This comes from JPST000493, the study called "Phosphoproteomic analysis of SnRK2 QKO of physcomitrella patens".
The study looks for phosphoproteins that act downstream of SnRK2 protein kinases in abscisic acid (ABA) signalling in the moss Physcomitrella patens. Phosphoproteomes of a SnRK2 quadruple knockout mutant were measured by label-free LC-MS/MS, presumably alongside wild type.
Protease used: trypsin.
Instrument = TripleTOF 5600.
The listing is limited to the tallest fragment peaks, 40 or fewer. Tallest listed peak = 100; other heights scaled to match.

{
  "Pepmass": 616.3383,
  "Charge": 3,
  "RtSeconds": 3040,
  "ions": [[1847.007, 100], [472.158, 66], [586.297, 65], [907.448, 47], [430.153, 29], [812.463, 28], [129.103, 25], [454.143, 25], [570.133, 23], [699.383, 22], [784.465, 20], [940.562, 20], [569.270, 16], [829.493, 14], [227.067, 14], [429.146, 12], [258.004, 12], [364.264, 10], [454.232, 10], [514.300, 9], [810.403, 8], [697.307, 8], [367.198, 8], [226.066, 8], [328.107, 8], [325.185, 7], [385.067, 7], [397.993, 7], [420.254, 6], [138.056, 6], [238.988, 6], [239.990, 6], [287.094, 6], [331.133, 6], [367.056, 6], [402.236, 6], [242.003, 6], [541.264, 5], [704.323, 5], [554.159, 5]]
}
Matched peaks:
367.198  y3 +YGK
810.403  y7
907.448  y8 +P
454.232  y8²⁺
586.297  b6
699.383  b7 +I
812.463  b8 +L
940.562  b9 +K
129.103  y1-H2O
569.270  b6-NH3
1847.007  precursor
325.185  internal PLN
541.264  internal PLNSE
704.323  internal PLNSEY
Candidates:
- RSGLGDILKPLNSEYGK (90%)
Calculated monoisotopic mass: 1845.9949 Da; Intensity explained: 52%; Cleavages seen: 6 of 16; Measured neutral mass: 1845.993 Da; Stretches of unproven order: R1-D6, L11-E14, Y15-K17